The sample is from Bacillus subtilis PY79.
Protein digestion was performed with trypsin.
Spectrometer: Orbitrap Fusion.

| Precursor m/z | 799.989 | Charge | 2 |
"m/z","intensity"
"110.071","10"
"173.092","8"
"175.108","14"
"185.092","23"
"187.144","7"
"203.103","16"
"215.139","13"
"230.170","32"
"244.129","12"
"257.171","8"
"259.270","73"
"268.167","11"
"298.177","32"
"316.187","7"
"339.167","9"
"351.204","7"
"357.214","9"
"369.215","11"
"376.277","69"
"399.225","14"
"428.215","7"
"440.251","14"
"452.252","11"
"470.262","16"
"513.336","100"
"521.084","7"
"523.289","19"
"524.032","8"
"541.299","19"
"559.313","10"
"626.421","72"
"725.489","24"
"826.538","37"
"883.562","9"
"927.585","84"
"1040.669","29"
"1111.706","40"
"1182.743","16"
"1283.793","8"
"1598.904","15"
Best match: TTLTAAITTVLHK[TMT6plex]
Probability: 99%
Molecular formula: C69[13C]4H128N17[15N]O21
Calculated mass: 1597.9606 Da
Share of listed intensity explained: 77%
Bond coverage: 11 of 12
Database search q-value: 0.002
Precursor neutral mass: 1597.963 Da
Peaks accounted for: H immonium 110.071; int(TA) 173.092; a2 175.108; b2-H2O 185.092; int(TL-CO) 187.144; b2 203.103; int(TL) 215.139; tag ion 230.170; int(TAA) 244.129; b3-H2O 298.177; b3 316.187; int(LTAA) 357.214; y1 376.277; b4-H2O 399.225; b5-H2O 470.262; y2 513.336; b6-H2O 541.299; b6 559.313; y3 626.421; y4 725.489; y5 826.538; y6 927.585; y7 1040.669; y8 1111.706; y9 1182.743; y10 1283.793